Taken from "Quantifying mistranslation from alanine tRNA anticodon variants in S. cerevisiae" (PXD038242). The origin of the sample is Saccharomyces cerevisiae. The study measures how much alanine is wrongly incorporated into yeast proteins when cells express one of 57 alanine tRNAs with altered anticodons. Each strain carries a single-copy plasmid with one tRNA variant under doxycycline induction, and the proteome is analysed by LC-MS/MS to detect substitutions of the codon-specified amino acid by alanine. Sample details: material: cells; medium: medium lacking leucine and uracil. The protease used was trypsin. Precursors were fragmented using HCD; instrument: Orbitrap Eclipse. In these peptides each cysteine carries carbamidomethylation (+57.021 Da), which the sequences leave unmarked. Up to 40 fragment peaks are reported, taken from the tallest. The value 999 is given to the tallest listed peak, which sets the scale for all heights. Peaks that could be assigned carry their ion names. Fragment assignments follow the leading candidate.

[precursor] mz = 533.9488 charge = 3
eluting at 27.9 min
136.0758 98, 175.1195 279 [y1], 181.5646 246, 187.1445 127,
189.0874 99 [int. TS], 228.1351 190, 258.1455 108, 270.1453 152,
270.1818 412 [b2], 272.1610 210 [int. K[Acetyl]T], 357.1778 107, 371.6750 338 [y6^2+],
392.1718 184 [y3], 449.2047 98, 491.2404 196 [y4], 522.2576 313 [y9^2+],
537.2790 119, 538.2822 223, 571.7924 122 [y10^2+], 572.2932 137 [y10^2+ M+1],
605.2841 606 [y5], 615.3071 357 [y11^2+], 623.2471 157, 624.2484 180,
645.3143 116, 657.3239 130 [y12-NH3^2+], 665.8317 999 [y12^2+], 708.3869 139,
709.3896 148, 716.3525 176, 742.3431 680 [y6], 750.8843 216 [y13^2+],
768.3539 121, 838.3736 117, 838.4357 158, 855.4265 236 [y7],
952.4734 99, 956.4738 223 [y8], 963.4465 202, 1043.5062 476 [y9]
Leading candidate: VK[Acetyl]TSVSTLHNVCGR (prob. 0.99)
Mods: acetylation on K2
Calculated monoisotopic mass: 1598.8199 Da
Share of listed intensity explained: 67%
Bonds covered: 12 of 13
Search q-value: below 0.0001
Precursor neutral mass: 1598.825 Da
Stretches of unproven order: C12-G13